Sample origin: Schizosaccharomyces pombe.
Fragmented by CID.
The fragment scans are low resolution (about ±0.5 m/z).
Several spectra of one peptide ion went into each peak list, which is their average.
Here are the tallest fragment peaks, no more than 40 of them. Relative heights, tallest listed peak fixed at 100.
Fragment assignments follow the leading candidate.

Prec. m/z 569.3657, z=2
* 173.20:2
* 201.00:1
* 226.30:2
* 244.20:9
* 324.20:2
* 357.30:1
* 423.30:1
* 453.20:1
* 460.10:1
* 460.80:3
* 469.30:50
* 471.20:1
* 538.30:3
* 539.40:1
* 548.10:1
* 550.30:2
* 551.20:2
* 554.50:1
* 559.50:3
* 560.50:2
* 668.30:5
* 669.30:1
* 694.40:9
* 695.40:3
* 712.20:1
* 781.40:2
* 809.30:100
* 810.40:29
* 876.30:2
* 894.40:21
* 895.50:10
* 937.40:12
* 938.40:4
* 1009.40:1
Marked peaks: 244.20 (y(2) +PK) | 809.30 (y(7)) | 937.40 (y(8) +K) | 469.30 (y(8)^2) | 668.30 (b(6)) | 781.40 (b(7) +L) | 894.40 (b(8) +L) | 694.40 (y(6)-18) | 669.30 (b(6) iso1) | 810.40 (y(7) iso1) | 895.50 (b(8) iso1) | 938.40 (y(8) iso1)
Best hit: SIKPIELLPK
Certainty: 0.99
Lower-ranked matches: none close
PTMs: none
Theoretical neutral mass: 1136.7169 Da
From protein: Probable 5-methyltetrahydropteroyltriglutamate--homocysteine methyltransferase (met26, Q9UT19)
Location: 182-191
Order not shown by the fragments: S1-I2, P4-E6, P9-K10